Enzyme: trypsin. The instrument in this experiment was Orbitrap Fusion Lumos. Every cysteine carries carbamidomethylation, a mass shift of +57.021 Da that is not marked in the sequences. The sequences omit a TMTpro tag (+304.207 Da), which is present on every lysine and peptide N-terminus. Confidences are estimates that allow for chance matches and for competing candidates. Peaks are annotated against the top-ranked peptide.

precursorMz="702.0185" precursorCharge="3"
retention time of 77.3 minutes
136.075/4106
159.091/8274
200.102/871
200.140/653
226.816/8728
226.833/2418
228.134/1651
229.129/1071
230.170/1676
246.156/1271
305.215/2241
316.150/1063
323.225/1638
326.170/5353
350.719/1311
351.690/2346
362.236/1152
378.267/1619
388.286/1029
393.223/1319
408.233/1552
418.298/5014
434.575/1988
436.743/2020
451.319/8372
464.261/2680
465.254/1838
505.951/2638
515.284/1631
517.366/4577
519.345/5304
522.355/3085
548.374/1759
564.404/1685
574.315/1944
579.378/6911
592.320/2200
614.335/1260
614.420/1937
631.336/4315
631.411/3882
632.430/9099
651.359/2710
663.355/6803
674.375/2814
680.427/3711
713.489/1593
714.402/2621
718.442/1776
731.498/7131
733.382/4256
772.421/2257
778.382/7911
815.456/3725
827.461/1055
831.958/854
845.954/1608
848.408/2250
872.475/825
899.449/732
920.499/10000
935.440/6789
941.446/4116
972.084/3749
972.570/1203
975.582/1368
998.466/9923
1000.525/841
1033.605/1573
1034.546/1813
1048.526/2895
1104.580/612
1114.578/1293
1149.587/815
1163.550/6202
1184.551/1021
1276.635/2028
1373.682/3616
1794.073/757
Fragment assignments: 246.156 is y2, 393.223 is y3, 464.261 is y4, 592.320 is y5, 663.355 is y6, 778.382 is y7, 941.446 is y8, 998.466 is y9, 1184.551 is y10, 418.298 is b1, 517.366 is b2, 631.411 is b3, 718.442 is b4, 920.499 is b6, 229.129 is y2-NH3, 136.075 is immonium Y, 159.091 is immonium W, 305.215 is cleaved tag
Proposed sequence: LVNSSDWGYDAQAFAR [very high]
Formula: C88[13C]7H139N23[15N]2O29; Calculated monoisotopic mass: 2103.0346 Da; Matched intensity: 32%; Neutral mass: 2103.034 Da; Order taken from the database: S5-D6, A15-R16
Looks chimeric with: GPDGALGGANLGTSDLLYM[+15.9949]TGAK, 4+, precursor 701.63. Ions: 451.319 is y1, 522.355 is y2, 574.315 is b3, 579.378 is y3, 631.336 is b4, 680.427 is y4, 815.456 is b6, 827.461 is y5, 872.475 is b7, 1114.578 is b10